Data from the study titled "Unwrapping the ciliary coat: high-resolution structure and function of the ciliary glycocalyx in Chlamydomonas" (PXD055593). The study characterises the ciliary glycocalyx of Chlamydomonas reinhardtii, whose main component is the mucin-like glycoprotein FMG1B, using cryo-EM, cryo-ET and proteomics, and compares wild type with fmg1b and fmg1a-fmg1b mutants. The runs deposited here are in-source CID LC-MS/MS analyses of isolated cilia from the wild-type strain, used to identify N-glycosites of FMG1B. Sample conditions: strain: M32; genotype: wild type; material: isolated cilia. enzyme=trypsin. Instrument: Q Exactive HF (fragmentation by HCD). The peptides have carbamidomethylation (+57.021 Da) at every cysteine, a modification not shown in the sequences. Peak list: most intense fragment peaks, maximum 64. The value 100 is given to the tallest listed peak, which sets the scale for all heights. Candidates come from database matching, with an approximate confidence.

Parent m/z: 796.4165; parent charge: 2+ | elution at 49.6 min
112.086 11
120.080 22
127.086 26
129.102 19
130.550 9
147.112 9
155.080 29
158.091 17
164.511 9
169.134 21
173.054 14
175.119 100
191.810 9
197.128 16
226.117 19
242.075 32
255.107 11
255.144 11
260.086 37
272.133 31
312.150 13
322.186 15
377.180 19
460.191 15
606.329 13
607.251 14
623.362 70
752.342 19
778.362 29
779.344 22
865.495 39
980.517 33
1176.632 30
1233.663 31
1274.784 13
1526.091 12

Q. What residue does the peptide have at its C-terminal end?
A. The residue is arginine (R).

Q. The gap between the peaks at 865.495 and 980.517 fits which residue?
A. It works out to 115.022, which fits aspartate (D) (residue mass 115.027).

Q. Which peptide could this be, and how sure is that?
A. DGSVGPVDNKPTLHR - 99%

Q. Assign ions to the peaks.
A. 175.119: y1 +R | 623.362: y5 | 865.495: y7 +NK | 980.517: y8 +D | 1176.632: y10 +PV | 1233.663: y11 +G | 173.054: b2 +DG | 260.086: b3 +S | 158.091: y1-NH3 | 606.329: y5-NH3 | 242.075: b3-H2O | 127.086: GP-CO internal | 155.080: GP internal | 169.134: PV-CO internal | 197.128: PV internal | 112.086: imm(R-NH3)

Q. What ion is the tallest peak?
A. Identity of m/z 175.119: y1 - the last residue (R), charge 1+.

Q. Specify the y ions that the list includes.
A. y1, y5, y7, y8, y10 and y11.